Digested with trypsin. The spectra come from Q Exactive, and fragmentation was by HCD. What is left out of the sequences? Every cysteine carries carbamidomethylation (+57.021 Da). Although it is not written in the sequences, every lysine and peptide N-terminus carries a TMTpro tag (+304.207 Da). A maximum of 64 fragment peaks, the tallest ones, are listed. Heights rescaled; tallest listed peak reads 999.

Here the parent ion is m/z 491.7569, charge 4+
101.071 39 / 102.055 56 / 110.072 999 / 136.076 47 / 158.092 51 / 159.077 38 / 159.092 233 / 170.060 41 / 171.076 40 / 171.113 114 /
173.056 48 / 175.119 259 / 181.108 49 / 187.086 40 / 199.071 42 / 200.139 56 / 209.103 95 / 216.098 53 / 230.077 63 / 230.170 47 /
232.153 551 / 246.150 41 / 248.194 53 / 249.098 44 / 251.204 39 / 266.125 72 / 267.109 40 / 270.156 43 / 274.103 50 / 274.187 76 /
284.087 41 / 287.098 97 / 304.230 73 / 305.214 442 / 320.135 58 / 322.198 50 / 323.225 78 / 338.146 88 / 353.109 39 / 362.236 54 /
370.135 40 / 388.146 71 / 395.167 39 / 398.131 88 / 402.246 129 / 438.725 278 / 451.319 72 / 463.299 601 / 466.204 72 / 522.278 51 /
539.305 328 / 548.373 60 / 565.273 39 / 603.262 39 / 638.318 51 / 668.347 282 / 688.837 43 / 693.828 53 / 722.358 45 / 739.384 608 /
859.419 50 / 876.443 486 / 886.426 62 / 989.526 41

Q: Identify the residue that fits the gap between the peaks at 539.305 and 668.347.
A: Delta = 129.042; match: glutamate (E) (residue mass 129.043).

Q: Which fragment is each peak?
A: 175.119 [y1]; 274.187 [y2]; 402.246 [y3]; 539.305 [y4]; 270.156 [y4 2+]; 668.347 [y5]; 739.384 [y6]; 876.443 [y7]; 438.725 [y7 2+]; 989.526 [y8]; 638.318 [y11 2+]; 688.837 [y12 2+]; 158.092 [y1-NH3]; 522.278 [y4-NH3]; 722.358 [y6-NH3]; 859.419 [y7-NH3]; 463.299 [a1]; 159.077 [int. TG]; 173.056 [int. GD]; 181.108 [int. HA-CO]; 209.103 [int. HA]; 230.077 [int. DN]; 249.098 [int. EH-H2O]; 266.125 [int. HQ]; 267.109 [int. EH]; 274.103 [int. TGD]; 287.098 [int. GDN]; 320.135 [int. HAE-H2O]; 338.146 [int. HAE]; 388.146 [int. TGDN]; 395.167 [int. EHQ]; 466.204 [int. AEHQ]; 101.071 [Q immonium]; 102.055 [E immonium]; 110.072 [H immonium]; 159.092 [W immonium]; 305.214 [intact tag]

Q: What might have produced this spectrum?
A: WPTGDNIHAEHQVR
Certainty: near certain

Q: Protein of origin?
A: Pumilio homolog 1 (PUM1, Q14671), residues 110 to 123.

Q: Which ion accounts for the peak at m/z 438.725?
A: The ion y7 2+ accounts for m/z 438.725: the last 7 residues (HAEHQVR), charge 2+.